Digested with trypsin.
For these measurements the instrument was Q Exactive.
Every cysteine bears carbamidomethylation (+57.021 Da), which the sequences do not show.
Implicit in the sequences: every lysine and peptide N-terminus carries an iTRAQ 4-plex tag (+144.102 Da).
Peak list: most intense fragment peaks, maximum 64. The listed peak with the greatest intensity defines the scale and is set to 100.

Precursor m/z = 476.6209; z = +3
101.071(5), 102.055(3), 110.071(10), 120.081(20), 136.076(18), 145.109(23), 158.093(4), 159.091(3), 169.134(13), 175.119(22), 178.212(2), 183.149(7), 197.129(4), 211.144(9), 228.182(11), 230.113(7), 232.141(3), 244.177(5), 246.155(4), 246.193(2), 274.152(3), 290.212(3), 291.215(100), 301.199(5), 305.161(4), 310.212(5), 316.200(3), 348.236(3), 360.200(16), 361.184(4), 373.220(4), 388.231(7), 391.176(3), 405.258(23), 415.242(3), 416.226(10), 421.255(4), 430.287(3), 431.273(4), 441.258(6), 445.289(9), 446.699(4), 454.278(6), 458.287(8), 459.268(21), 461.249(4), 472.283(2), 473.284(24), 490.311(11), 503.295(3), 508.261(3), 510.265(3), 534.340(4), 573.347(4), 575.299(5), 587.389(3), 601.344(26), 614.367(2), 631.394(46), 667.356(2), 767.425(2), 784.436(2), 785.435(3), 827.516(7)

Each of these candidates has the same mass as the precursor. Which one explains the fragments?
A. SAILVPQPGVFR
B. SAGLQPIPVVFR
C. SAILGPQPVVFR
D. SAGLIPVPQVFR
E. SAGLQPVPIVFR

E

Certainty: 0.99
Fragment ions:
- y5, 631.394
- b5, 601.344
- b4, 473.284
- cleaved tag, 145.109
- y1, 175.119
- immonium F, 120.081
- b3, 360.200
- a4, 445.289
- y7, 827.516
- immonium Q, 101.071
- internal VPI, 310.212
- y1-NH3, 158.093
- y3, 421.255
- a5, 573.347
- y2-NH3, 305.161
- y4, 534.340
- b1, 232.141
- y5(2+), 316.200
- y5-NH3, 614.367